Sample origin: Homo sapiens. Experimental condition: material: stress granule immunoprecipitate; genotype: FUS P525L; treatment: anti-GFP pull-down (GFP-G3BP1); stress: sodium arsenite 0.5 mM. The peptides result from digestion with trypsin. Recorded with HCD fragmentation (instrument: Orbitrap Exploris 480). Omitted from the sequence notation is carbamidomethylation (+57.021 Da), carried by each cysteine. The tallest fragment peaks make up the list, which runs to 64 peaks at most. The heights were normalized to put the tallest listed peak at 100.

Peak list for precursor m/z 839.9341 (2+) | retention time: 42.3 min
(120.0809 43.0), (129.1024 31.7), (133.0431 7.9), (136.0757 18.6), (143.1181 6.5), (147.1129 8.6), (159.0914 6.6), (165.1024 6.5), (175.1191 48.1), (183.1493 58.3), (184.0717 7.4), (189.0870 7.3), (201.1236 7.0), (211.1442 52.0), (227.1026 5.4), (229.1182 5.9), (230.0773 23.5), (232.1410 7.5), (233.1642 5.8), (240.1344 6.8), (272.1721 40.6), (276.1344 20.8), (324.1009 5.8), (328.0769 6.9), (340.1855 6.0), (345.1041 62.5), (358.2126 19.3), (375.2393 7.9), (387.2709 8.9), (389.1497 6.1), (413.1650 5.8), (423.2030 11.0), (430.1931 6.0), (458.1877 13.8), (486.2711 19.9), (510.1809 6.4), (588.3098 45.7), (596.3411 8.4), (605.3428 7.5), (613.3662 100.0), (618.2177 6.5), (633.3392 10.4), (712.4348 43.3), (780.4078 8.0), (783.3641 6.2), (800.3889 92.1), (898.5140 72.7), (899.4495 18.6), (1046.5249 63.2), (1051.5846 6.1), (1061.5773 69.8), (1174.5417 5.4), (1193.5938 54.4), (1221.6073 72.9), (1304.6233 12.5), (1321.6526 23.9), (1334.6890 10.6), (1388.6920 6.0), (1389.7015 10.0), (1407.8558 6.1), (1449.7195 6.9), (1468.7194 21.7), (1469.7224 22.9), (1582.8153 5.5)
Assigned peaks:
m/z 120.0809: Imm-F
m/z 175.1191: y1
m/z 183.1493: a2
m/z 211.1442: b2
m/z 230.0773: int ND
m/z 276.1344: int FQ
m/z 358.2126: b3
m/z 423.2030: int FQF
m/z 486.2711: b4
m/z 588.3098: y5
m/z 605.3428: a5
m/z 633.3392: b5
m/z 780.4078: b6
m/z 783.3641: y7-17
m/z 800.3889: y7
m/z 899.4495: y8
m/z 1046.5249: y9
m/z 1193.5938: y10
m/z 1304.6233: y11-17
m/z 1321.6526: y11
m/z 1468.7194: y12
m/z 1469.7224: y12 isotope
Matches:
1) PLFQFFVPDALNDR, 99%
PTMs: none; Theoretical neutral mass: 1677.8515 Da; Share of listed intensity explained: 48%; Bond coverage: 8 of 13; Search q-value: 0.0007; From protein: Stalled ribosome sensor GCN1 (GCN1, Q92616); Position in protein: 1255-1268; Stretches of unproven order: P1-L2, P8-D9, A10-D13